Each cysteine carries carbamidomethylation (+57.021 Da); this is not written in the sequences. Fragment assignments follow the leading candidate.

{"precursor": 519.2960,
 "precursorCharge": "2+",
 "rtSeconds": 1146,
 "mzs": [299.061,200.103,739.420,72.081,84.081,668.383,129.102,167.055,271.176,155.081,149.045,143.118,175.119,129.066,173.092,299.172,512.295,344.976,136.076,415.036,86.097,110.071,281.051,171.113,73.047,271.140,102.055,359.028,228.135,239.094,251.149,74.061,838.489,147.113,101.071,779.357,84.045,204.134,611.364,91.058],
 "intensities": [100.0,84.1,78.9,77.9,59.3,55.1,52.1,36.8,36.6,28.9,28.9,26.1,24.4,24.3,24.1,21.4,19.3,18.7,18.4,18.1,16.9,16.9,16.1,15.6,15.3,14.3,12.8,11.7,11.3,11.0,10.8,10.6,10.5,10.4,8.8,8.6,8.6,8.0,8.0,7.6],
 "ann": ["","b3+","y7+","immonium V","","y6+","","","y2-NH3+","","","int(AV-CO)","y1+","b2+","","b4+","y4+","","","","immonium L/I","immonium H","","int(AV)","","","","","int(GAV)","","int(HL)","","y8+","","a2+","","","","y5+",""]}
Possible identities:
1. AGAVAGVSHLR, 0.99
Formula: C44H76N16O13
Backbone bonds with an ion: 7 of 10
Residues whose order the peaks leave open: A1-G2, S8-L10

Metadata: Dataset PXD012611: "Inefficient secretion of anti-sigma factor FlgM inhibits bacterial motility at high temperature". Taxon: Escherichia coli. Conditions of this sample: run type: fraction series; material: cells; pool: peptides of all growth temperatures (37°C and 42°C); extract: high pH reversed-phase peptide fraction. Digestion was done with trypsin. Instrument for these spectra: Q Exactive.